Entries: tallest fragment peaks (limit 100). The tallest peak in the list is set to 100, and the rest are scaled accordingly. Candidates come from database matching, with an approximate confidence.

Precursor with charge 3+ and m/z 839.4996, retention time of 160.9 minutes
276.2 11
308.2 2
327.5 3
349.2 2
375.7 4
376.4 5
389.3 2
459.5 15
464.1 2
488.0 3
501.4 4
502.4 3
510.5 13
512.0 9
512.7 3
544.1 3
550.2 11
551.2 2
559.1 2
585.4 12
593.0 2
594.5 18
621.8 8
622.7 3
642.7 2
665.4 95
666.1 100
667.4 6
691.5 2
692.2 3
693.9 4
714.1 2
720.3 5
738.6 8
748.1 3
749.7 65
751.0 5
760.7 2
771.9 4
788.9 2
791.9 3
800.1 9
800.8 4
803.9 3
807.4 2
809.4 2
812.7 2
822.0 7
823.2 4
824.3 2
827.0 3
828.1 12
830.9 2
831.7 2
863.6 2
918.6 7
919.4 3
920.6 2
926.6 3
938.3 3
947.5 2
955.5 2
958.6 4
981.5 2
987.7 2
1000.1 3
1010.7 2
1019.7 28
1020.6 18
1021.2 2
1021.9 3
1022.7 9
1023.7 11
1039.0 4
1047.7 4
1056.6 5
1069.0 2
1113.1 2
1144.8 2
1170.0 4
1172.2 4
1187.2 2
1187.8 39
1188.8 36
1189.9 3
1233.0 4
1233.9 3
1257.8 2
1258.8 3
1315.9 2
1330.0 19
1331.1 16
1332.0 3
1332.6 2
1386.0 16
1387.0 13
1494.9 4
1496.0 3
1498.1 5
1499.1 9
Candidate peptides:
#1 (tmt)-GTAPPPPATPAPPLPPVLQSLLR, fairly confident, 90%
Mods: a TMT 6/10/11-plex tag on the N-terminus; Theoretical neutral mass: 2515.4729 Da; Bond coverage: 6 of 22; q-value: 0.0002; Source protein: Peroxisomal assembly protein PEX3 (PAPYR_5495, A0ABQ8UHP2); Residues: 287-309; Measured neutral mass: 2515.477 Da; Residues whose order the peaks leave open: G1-A3, P4-A8, P10-A11, P13-L14, P15-R23
Peak assignments: {"1022.7": "y9", "512.0": "y9²⁺", "1233.0": "y11", "1330.0": "y12", "665.4": "y12²⁺", "1498.1": "y14", "749.7": "y14²⁺", "800.1": "y15²⁺", "459.5": "b3", "918.6": "b8", "1019.7": "b9", "510.5": "b9²⁺", "1187.8": "b11", "594.5": "b11²⁺", "1494.9": "b14", "748.1": "b14²⁺", "585.4": "b11-H2O²⁺", "919.4": "b8 iso1", "1020.6": "b9 iso1", "1188.8": "b11 iso1", "1233.9": "y11 iso1", "1331.1": "y12 iso1", "1496.0": "b14 iso1"}

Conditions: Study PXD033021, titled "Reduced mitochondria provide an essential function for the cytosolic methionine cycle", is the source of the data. Biological source: Paratrimastix pyriformis. Sample details: material: cells; tmt channels: differential centrifugation subcellular fractions (LOPIT). Protein cleavage by trypsin. Fragmentation was carried out by CID, with Orbitrap Fusion as the instrument. Expect fragment mass errors of up to 0.5 m/z.